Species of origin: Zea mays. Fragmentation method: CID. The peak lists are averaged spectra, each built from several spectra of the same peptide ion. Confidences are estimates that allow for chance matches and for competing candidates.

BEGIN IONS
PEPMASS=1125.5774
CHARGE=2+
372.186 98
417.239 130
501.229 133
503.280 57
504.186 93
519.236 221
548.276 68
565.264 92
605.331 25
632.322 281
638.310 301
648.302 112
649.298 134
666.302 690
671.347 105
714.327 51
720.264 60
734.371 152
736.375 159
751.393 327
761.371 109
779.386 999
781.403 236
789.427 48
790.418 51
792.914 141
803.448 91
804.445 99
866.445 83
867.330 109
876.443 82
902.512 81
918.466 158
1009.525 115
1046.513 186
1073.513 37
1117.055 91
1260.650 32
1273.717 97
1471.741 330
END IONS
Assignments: [(417.24, "y3"), (548.28, "y4"), (789.43, "y6"), (918.47, "y7"), (1046.51, "y8"), (1260.65, "y10"), (1471.74, "y12"), (736.38, "y12++"), (792.91, "y13++"), (866.45, "y14++"), (519.24, "b4"), (666.30, "b5"), (779.39, "b6"), (876.44, "b7"), (372.19, "b3-H2O"), (501.23, "b4-H2O"), (648.30, "b5-H2O"), (761.37, "b6-H2O"), (1073.51, "b9-H2O"), (638.31, "a5"), (751.39, "a6"), (1117.06, "prec-NH3++")]
Match: ELFEFLPNTIQEQLMLER [very strong, 99%]
Elemental formula: C102H160N24O31S